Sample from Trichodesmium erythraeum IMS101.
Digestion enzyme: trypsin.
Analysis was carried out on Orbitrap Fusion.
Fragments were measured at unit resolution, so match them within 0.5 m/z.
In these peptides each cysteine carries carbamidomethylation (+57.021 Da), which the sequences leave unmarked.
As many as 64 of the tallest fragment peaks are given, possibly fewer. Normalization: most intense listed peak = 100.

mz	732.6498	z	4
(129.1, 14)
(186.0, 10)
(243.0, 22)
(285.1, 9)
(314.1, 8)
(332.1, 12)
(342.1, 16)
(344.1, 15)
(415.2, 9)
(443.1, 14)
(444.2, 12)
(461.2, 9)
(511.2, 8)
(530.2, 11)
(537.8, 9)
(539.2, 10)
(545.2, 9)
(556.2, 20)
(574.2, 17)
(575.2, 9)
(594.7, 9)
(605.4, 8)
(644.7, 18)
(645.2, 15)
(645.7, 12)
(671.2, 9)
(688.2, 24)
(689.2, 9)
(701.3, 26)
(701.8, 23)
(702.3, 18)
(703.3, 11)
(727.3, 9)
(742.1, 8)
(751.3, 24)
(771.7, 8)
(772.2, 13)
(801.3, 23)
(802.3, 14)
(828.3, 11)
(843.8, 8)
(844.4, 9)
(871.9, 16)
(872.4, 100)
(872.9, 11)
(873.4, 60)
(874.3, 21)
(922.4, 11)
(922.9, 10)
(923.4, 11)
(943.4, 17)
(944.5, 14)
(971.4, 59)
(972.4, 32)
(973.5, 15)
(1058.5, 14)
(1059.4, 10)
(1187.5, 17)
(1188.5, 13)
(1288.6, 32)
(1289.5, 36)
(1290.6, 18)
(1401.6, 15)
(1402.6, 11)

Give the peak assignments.
872.4 -> y8 or b8, 971.4 -> b9, 1289.5 -> b25-H2O++, 972.4 -> b9 isotope, 1288.6 -> y12, 701.3 -> y13++, 688.2 -> b6, 751.3 -> y14++, 801.3 -> b7, 556.2 -> b5-NH3 or y5-H2O, 644.7 -> y12++, 702.3 -> y6, 943.4 -> y9, 574.2 -> y5, 1187.5 -> y11, 871.9 -> y17++, 1401.6 -> y13, 802.3 -> b7 isotope, 1058.5 -> y10, 129.1 -> y1-H2O, 443.1 -> y4-H2O, 1188.5 -> y11 isotope, 332.1 -> y3, 1402.6 -> y13 isotope, 922.4 -> y18++, 1059.4 -> y10 isotope, 461.2 -> y4, 844.4 -> a8, 545.2 -> a5, 689.2 -> b6 isotope, 671.2 -> b6-NH3, 843.8 -> y16++, 314.1 -> b3-NH3 or y3-H2O

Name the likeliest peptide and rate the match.
KAMLEDIAVLTGGQVITEDAGLKLENAK - 99%